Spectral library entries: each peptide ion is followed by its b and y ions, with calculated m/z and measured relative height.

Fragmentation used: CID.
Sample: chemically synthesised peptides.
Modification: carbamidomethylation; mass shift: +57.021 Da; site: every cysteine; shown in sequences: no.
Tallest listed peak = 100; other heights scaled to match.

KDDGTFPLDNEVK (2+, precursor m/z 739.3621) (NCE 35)
244.129(7) b2,
246.181(11) y2,
359.156(19) b3,
416.178(1) b4,
481.253(4) y8^2,
489.267(41) y4,
517.225(7) b5,
552.254(3) b10^2,
604.294(9) y5,
616.775(5) b11^2,
617.801(3) y11^2,
664.294(38) b6,
666.309(2) b12^2,
675.315(1) y12^2,
717.378(9) y6,
761.346(2) b7,
814.430(100) y7,
874.430(8) b8,
961.499(29) y8,
989.457(51) b9,
1062.547(6) y9,
1103.500(4) b10,
1119.568(45) y10,
1232.543(34) b11,
1234.595(22) y11,
1331.611(21) b12,
1349.622(28) y12

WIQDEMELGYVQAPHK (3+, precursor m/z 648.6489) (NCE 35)
284.172(1) y2,
290.664(1) y5^2,
300.171(8) b2,
340.198(1) y6^2,
381.224(2) y3,
421.730(4) y7^2,
428.229(2) b3,
450.240(4) y8^2,
452.262(4) y4,
506.782(6) y9^2,
543.256(4) b4,
571.304(8) y10^2,
580.320(10) y5,
636.824(50) y11^2,
672.299(2) b5,
679.389(10) y6,
701.345(7) y12^2,
758.859(24) y13^2,
803.339(3) b6,
822.888(100) y14^2,
842.452(8) y7,
879.430(11) y15^2,
899.473(29) y8,
932.382(3) b7,
1012.557(2) y9,
1045.466(6) b8,
1102.487(3) b9,
1265.551(2) b10

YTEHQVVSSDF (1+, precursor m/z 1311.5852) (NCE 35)
531.220(5) b4,
554.246(1) y5,
659.278(30) b5,
758.347(63) b6,
781.373(3) y7,
857.415(100) b7,
918.432(14) y8,
944.447(22) b8,
1031.479(17) b9,
1047.474(8) y9,
1146.506(80) b10

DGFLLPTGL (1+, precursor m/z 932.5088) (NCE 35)
290.171(2) y3,
320.124(2) b3,
387.224(100) y4,
433.208(7) b4,
500.308(19) y5,
546.292(34) b5,
613.392(4) y6,
643.345(4) b6,
744.393(8) b7,
760.460(3) y7,
801.414(31) b8,
817.482(1) y8

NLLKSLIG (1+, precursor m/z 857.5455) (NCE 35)
341.218(15) b3,
469.313(4) b4,
517.334(7) y5,
556.345(8) b5,
630.419(6) y6,
669.429(35) b6,
782.513(100) b7

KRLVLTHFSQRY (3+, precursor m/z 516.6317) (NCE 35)
182.081(10) y1,
285.203(2) b2,
338.182(2) y2,
419.204(15) y6^2,
424.777(34) b7^2,
466.241(3) y3,
469.728(3) y7^2,
497.356(2) b4,
498.311(22) b8^2,
541.827(2) b9^2,
553.273(25) y4,
610.440(3) b5,
632.346(2) y10^2,
683.907(100) b11^2,
700.341(35) y5,
710.396(5) y11^2,
711.488(5) b6,
837.400(3) y6

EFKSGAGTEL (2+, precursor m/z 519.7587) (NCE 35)
261.145(50) y2,
277.118(11) b2,
362.192(17) y3,
381.703(28) y8^2,
405.213(6) b3,
419.214(100) y4,
454.211(50) b9^2,
455.237(22) y9^2,
490.251(22) y5,
492.245(56) b4,
547.272(22) y6,
634.304(83) y7,
762.399(72) y8,
907.416(11) b9

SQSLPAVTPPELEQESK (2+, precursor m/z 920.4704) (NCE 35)
303.130(2) b3,
363.187(1) y3,
416.214(4) b4,
491.246(2) y4,
584.304(4) b6,
620.289(3) y5,
683.372(14) b7,
712.867(46) y13^2,
733.373(2) y6,
769.409(9) y14^2,
784.420(18) b8,
812.925(2) y15^2,
959.468(3) y8,
1056.521(100) y9,
1157.568(76) y10,
1220.652(1) b12,
1256.637(9) y11,
1327.674(3) y12,
1349.695(2) b13,
1424.727(73) y13,
1606.796(1) b15,
1624.843(1) y15